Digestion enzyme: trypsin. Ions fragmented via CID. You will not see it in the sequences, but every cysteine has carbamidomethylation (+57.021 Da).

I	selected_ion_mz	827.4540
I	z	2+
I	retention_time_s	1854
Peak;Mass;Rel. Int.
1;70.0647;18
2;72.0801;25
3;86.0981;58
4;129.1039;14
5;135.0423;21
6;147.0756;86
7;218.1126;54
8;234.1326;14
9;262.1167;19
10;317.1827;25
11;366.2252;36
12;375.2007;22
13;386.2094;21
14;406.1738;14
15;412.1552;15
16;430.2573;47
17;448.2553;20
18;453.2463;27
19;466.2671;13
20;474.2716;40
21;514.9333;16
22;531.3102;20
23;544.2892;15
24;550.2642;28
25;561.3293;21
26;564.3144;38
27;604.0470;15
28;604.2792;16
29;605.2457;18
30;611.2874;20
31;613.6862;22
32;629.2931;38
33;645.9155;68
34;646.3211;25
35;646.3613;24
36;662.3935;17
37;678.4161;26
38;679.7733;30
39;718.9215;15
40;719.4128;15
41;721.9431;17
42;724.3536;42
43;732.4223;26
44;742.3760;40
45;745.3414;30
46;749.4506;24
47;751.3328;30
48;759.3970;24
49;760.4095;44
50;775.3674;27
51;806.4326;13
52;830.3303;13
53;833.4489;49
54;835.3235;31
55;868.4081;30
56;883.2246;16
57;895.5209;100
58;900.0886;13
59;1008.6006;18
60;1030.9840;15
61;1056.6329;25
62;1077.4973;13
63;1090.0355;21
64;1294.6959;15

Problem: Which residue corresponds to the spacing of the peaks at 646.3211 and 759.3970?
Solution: The separation is 113.0759, consistent with leucine or isoleucine (L/I) at residue mass 113.0841.

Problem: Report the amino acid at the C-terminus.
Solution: The residue is glutamine (Q).

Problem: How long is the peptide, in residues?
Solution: A total of 16 residues.

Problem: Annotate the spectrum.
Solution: y(1) +Q 147.08, y(2) +A 218.11, y(3) +V 317.18, y(5) +TI 531.31, y(9) 895.52, y(10) +I 1008.60, b(2) +NF 262.12, b(3) +L 375.20, b(6) +GDV 646.32, b(7) +I 759.40, b(6)-NH3 629.29, b(7)-NH3 742.38, internal-PPGIT 466.27, imm P 70.06, imm V 72.08, imm L/I 86.10

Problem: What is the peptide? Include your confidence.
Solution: NFLGDVIPPGITIVAQ
Confidence in the match: good

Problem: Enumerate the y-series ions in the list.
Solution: y1, y2, y3, y5, y9 and y10.